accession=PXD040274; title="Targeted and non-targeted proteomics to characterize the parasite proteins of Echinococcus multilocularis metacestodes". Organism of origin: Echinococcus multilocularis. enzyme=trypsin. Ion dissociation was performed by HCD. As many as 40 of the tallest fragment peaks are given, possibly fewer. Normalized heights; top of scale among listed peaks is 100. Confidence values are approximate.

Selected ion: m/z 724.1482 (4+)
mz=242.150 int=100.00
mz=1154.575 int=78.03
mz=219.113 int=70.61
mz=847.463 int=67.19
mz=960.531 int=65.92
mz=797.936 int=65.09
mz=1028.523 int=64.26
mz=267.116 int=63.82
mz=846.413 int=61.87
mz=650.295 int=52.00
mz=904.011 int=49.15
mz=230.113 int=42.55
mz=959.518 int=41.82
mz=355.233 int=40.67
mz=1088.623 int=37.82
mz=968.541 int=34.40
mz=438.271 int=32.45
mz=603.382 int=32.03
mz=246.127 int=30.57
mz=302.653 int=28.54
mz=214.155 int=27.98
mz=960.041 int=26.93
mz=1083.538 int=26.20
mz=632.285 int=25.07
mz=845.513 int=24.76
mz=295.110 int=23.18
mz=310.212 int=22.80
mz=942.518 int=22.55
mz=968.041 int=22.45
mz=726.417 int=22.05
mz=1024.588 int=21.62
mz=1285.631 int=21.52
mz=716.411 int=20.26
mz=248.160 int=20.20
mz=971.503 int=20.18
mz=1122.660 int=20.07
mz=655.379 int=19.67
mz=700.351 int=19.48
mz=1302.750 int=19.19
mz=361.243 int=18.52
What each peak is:
ion	m/z
IQ-CO internal	214.155
AF internal	219.113
b3	230.113
IQ internal	242.150
y2	248.160
LPV internal	310.212
IQI internal	355.233
y3	361.243
PVIQ internal	438.271
y6	603.382
b6-H2O	632.285
b6	650.295
y13(2+)	716.411
y14(2+)	797.936
y8	845.513
b8	846.413
y15(2+)	847.463
y16(2+)	904.011
y9-H2O	942.518
y9	960.531
y17(2+)	968.041
y17(2+) M+1	968.541
y18(2+)	1024.588
y10	1088.623
y20(2+)	1122.660
y12	1302.750
Ranking:
1. TGAFC(cam)LPVIQIVYETLKDLEGGKLTK | 99%
Formula: C132H217N31O39S; Monoisotopic mass: 2892.5671 Da; Error: -1.2 ppm; Bonds covered: 15 of 25; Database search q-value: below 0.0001; From protein: ATP-dependent RNA helicase (EmuJ_000545600, A0A068Y0A4); Organism: Echinococcus multilocularis; Order not fixed by the main ion series: T1-A3, F4-L6, P7-V8, T15-L16, L19-E20, G21-K23, T25-K26